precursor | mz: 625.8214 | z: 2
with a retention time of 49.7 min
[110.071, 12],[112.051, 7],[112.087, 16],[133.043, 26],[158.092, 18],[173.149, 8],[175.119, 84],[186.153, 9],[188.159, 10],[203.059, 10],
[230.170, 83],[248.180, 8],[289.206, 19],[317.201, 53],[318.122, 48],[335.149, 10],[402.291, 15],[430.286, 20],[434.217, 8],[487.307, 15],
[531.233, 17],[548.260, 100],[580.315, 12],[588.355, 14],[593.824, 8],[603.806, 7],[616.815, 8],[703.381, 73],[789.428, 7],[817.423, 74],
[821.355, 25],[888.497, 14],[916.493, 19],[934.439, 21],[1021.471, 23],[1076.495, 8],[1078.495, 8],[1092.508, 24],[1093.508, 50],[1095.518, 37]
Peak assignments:
112.09  Imm-R-NH3
133.04  Imm-C(cam)
158.09  y(1)-NH3
175.12  y(1)
230.17  cleaved tag
289.21  a(1)
317.20  b(1)
318.12  y(2)-NH3
335.15  y(2)
402.29  a(2)
430.29  b(2)
434.22  y(3)
487.31  b(3)
531.23  y(4)-NH3
548.26  y(4)
588.36  b(4)
616.82  parent-H2O^2
703.38  b(5)
789.43  a(6)
817.42  b(6)
821.36  y(7)
888.50  a(7)
916.49  b(7)
934.44  y(8)
Candidate sequences: {"[TMT6plex]-SIGTDNVC[Carbamidomethyl]R": "99%"}
Chemical formula: C47[13C]4H88N15[15N]O18S
Intensity explained: 76%
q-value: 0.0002
Source protein: Importin-11 (Ipo11, Q8K2V6)
Residues: 255-263
Species: Mus musculus
Neutral mass: 1249.628 Da
Residues whose order the peaks leave open: none

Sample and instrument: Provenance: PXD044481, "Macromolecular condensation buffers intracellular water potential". The sample under study is from Mus musculus. Peptides were produced with trypsin as the protease. Instrument = Q Exactive; fragmentation = HCD.